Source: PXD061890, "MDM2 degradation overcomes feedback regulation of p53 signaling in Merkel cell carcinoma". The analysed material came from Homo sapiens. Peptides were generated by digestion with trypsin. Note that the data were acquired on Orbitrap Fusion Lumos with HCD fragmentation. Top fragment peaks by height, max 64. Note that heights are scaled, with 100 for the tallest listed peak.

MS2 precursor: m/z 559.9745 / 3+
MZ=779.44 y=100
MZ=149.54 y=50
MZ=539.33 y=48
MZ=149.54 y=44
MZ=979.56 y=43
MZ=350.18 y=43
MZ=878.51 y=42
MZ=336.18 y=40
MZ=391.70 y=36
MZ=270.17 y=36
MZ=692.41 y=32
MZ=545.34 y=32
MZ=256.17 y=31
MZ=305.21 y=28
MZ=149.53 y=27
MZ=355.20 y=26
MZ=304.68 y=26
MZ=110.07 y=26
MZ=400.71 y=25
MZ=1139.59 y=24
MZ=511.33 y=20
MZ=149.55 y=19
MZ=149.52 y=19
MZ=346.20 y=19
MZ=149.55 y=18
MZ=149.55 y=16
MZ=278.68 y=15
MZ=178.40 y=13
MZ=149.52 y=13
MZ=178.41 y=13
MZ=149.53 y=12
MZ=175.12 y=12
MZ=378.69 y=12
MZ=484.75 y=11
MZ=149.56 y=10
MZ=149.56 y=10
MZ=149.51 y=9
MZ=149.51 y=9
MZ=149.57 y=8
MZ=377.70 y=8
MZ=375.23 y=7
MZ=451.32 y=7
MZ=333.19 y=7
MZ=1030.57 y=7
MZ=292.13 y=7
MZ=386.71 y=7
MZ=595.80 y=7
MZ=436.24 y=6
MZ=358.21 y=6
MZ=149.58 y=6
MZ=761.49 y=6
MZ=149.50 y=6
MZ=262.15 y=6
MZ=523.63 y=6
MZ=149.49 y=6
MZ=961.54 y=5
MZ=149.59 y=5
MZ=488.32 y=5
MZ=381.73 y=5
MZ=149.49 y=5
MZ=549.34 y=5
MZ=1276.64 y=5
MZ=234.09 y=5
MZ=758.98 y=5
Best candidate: [TMTpro]-PHC[Carbamidomethyl]TVSFGLLSR (0.99)
Mods: a TMTpro tag on the N-terminus and carbamidomethylation on C3 | Chemical formula: C68[13C]7H121N19[15N]2O20S | Calculated monoisotopic mass: 1676.8993 Da | Share of listed intensity explained: 52% | Protein: WD repeat-containing protein 7 (WDR7, Q9Y4E6) | Position in protein: 829-840 | Organism: Homo sapiens | Precursor neutral mass: 1676.902 Da
Peak assignments: 110.07: imm. H, 175.12: y1, 262.15: y2, 270.17: b2++, 292.13: internal-SFG, 305.21: cleaved tag, 350.18: b3++, 358.21: y3-NH3, 375.23: y3, 391.70: b4-H2O++, 400.71: b4++, 484.75: b6-H2O++, 488.32: y4, 511.33: a2, 539.33: b2, 545.34: y5, 595.80: b8++, 692.41: y6, 779.44: y7, 878.51: y8, 961.54: y9-H2O, 979.56: y9, 1139.59: y10, 1276.64: y11